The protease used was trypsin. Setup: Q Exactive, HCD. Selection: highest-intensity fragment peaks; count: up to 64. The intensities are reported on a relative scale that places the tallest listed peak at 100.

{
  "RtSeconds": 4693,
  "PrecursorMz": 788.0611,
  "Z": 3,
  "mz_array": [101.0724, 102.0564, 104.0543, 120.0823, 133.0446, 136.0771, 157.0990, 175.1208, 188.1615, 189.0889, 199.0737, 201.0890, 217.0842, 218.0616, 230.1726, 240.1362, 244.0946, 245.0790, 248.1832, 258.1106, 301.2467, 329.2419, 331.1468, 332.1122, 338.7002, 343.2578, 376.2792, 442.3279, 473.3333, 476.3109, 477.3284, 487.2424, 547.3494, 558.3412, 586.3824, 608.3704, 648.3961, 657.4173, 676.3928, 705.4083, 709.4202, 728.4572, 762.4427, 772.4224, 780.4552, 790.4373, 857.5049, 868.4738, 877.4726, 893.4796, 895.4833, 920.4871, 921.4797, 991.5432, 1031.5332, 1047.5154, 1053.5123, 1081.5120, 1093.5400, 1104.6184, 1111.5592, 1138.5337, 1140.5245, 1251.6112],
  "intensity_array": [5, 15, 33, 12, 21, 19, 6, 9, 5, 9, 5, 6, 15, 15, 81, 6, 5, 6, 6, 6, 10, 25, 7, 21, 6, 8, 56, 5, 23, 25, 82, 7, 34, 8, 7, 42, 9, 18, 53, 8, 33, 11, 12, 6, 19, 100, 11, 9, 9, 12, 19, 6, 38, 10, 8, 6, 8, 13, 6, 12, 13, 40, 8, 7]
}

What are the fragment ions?
376.28 y1 +K(+229.16)
477.33 y2 +T
608.37 y3 +M
709.42 y4 +T
780.46 y5 +A
895.48 y6 +D
1111.56 y8 +SE
329.24 b1 +(+229.16)-V
476.31 b2 +F
547.35 b3 +A
676.39 b4 +E
790.44 b5 +N
921.48 b6 +M
1081.51 b7 +C(+57.02)
1138.53 b8 +G
1251.61 b9 +L
762.44 y5-H2O
877.47 y6-H2O
1093.54 y8-H2O
772.42 b5-H2O
301.25 a1
648.40 a4
893.48 a6
1053.51 a7
189.09 SE-CO internal
199.07 SE-H2O internal
201.09 AE internal
217.08 SE internal
218.06 C(+57.02)G internal
244.09 EN internal
245.08 ED internal
331.15 C(+57.02)GL internal
332.11 SED internal
102.06 imm. E
104.05 imm. M
120.08 imm. F
133.04 imm. C(cam)
230.17 intact tag

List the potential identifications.
(+229.16)-VFAENMC(+57.02)GLSEDATMTK(+229.16) (confidence 99%)